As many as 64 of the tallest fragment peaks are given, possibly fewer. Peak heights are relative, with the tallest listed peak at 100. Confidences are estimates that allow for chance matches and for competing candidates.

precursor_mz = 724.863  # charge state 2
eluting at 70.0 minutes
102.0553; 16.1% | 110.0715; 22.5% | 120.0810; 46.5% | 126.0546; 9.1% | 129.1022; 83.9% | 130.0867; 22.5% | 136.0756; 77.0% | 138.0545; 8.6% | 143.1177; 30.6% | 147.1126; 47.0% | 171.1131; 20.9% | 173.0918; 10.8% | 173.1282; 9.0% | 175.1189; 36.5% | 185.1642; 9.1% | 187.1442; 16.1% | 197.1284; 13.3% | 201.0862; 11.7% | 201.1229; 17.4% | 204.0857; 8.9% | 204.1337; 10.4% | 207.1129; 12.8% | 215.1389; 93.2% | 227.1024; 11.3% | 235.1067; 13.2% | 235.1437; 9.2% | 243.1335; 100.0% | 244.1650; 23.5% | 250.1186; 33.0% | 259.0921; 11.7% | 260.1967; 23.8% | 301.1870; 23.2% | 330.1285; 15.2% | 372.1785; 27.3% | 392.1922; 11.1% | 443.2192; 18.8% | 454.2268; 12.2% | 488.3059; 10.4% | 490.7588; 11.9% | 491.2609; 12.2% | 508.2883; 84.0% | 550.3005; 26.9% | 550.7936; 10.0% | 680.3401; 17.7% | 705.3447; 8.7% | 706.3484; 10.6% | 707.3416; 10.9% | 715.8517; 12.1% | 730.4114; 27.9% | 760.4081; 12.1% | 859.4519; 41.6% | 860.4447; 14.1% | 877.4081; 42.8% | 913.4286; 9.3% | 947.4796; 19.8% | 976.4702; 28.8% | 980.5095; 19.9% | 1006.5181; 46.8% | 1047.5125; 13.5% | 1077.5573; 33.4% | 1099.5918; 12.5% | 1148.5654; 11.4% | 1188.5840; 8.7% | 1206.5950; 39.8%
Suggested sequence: LEEAFENQEVLK
Match confidence: 0.90
Alternative assignments: none in contention
Mods: none | Formula: C64H101N15O23 | Monoisotopic mass: 1447.7195 Da | Intensity explained: 45% | Bond coverage: 8 of 11 | Residues whose order the peaks leave open: L1-E2, N7-Q8, E9-V10
Peak assignments: 102.0553 = imm E, 120.0810 = imm F, 129.1022 = y1-H2O, 130.0867 = y1-NH3, 147.1126 = y1, 215.1389 = a2, 243.1335 = b2, 260.1967 = y2, 330.1285 = internal EEA, 372.1785 = b3, 443.2192 = b4, 488.3059 = y4, 730.4114 = y6, 859.4519 = y7, 1006.5181 = y8, 1077.5573 = y9, 1188.5840 = y10-H2O, 1206.5950 = y10

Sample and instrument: Peptides were produced with trypsin as the protease.